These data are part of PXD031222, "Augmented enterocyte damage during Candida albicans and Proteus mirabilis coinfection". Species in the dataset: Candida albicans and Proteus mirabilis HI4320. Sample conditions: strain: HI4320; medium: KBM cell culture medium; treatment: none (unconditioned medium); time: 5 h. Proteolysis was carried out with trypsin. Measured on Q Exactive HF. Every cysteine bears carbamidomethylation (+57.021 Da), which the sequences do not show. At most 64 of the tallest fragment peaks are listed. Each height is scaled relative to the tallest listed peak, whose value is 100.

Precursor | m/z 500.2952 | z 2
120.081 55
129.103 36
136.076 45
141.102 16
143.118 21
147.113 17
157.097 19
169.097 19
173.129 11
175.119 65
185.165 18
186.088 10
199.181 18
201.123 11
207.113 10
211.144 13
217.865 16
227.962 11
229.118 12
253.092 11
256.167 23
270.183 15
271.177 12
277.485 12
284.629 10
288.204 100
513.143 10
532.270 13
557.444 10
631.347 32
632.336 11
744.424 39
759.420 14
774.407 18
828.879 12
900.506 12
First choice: VGVIVEDIR, probability 99%
Mods: none; Calculated monoisotopic mass: 998.5760 Da; Precursor mass error: -0.2 ppm; Bonds covered: 7 of 8
Peak identities: 129.10 = a2, 157.10 = b2, 175.12 = y1, 201.12 = internal VE-CO, 229.12 = internal VE, 256.17 = b3, 270.18 = internal GVI, 271.18 = y2-NH3, 288.20 = y2, 532.27 = y4, 631.35 = y5, 744.42 = y6, 900.51 = y8